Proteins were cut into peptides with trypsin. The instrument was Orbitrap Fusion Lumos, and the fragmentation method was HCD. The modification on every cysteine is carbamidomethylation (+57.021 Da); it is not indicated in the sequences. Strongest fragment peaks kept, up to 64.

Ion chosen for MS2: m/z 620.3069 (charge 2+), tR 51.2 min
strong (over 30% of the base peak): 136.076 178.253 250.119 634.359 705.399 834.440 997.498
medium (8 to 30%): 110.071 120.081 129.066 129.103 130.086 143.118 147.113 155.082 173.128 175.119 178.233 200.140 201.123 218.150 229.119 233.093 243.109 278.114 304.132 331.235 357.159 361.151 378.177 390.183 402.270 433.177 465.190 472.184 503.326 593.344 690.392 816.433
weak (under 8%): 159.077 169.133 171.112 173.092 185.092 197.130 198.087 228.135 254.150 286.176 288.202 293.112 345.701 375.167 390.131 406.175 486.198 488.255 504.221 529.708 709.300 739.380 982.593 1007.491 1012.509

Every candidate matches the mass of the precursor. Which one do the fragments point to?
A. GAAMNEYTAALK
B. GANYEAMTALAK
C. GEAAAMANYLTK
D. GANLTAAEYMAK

GANYEAMTALAK, candidate B. Matching the b and y ions to the spectrum gives 5 for A, 11 for B, 1 for C and 5 for D.

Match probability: 99%
Fragment matches: [(705.399, "y7"), (834.440, "y8"), (136.076, "imm Y"), (250.119, "int. NY-CO"), (634.359, "y6"), (997.498, "y9"), (243.109, "b3"), (218.150, "y2"), (816.433, "y8-H2O"), (378.177, "a4"), (129.066, "b2"), (201.123, "y2-NH3"), (147.113, "y1"), (402.270, "y4"), (331.235, "y3"), (129.103, "y1-H2O"), (304.132, "int. AMT"), (200.140, "y2-H2O"), (278.114, "int. NY"), (155.082, "int. TA-H2O"), (130.086, "y1-NH3"), (433.177, "int. EAMT"), (375.167, "int. AMTA"), (406.175, "b4"), (293.112, "int. YE"), (286.176, "int. TAL"), (173.092, "int. TA")]